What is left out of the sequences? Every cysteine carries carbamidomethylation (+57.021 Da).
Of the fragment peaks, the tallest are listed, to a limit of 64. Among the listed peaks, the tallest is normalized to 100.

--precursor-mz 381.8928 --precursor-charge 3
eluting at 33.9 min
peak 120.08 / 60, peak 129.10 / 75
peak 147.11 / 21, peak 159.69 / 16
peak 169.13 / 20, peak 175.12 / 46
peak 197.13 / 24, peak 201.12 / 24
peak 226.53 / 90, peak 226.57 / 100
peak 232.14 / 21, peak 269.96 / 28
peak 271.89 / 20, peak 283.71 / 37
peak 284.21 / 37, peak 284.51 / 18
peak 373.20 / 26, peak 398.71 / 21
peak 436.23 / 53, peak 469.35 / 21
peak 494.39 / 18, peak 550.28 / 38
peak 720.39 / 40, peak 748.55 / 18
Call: PVKVGINGFGR
How sure: 99%
Competing matches: n/a
Modifications: none | Formula: C52H86N16O13 | Monoisotopic mass: 1142.6560 Da | Precursor neutral mass: 1142.657 Da | Order taken from the database: P1-V2, K3-V4, G5-I6, G8-F9
Matched peaks: 175.12 y1, 232.14 y2, 436.23 y4, 550.28 y5, 720.39 y7, 197.13 b2, 169.13 a2, 120.08 immonium F

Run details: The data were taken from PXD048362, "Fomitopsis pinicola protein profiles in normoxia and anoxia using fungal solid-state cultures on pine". The biological material was derived from Fomitopsis pinicola. Peptides were generated by digestion with trypsin. Run on Orbitrap Exploris 480.